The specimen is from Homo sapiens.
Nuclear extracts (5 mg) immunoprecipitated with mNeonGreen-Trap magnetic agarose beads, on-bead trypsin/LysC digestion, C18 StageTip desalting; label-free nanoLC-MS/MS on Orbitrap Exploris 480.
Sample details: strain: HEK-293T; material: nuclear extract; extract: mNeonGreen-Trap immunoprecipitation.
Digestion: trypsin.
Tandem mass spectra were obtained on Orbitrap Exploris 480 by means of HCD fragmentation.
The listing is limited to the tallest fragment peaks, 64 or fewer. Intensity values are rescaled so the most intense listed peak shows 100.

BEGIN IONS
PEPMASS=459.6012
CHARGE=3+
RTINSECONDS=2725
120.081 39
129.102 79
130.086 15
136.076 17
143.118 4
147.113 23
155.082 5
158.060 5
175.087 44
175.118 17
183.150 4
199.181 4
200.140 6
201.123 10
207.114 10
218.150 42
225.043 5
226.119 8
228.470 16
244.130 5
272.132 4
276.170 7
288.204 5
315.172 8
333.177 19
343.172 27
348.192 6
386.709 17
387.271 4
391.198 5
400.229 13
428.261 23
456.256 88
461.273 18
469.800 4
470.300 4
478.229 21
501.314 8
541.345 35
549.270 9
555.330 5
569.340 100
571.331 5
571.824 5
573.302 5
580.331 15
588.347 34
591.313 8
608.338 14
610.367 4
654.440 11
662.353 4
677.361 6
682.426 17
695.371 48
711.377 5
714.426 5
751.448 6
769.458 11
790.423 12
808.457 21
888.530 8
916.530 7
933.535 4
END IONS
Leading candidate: RDALLLSFKDAK - 0.99
Order taken from the database: R1-D2
Interpreted peaks: 569.340 is b5, 456.256 is b4, 129.102 is y1-H2O, 695.371 is y6, 218.150 is y2, 120.081 is F immonium, 541.345 is a5, 343.172 is b3, 147.113 is y1, 428.261 is a4, 808.457 is y7, 478.229 is int(SFKD), 333.177 is y3, 461.273 is y4, 682.426 is b6, 130.086 is y1-NH3, 580.331 is b10++, 608.338 is y5, 769.458 is b7, 201.123 is y2-NH3, 591.313 is y5-NH3, 888.530 is a8, 916.530 is b8, 276.170 is b5-H2O++, 677.361 is y6-H2O, 200.140 is y2-H2O, 348.192 is y6++, 751.448 is b7-H2O, 391.198 is int(FKD), 244.130 is int(KD), 272.132 is b2